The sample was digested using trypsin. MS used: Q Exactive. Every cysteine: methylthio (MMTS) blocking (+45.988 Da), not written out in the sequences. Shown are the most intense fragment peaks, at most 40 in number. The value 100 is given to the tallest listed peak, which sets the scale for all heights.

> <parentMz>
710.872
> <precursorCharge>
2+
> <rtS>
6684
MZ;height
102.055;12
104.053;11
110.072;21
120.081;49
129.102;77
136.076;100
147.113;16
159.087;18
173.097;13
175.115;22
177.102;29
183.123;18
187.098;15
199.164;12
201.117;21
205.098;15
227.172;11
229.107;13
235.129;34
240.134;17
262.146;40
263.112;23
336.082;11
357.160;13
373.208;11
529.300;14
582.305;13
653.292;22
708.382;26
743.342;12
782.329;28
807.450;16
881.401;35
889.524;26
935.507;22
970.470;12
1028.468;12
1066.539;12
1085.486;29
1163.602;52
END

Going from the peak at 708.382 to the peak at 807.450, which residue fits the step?
Between the peaks lies a gap of 99.068, matching valine (V), for which the residue mass is 99.068.

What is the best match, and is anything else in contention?
- KEPMQVWFLSR (0.99)

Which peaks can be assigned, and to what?
102.055 = E immonium, 104.053 = M immonium, 120.081 = F immonium, 175.115 = y_1, 240.134 = b_2-H2O, 357.160 = internal PMQ, 582.305 = y_9++, 708.382 = y_5, 807.450 = y_6, 935.507 = y_7, 1066.539 = y_8, 1163.602 = y_9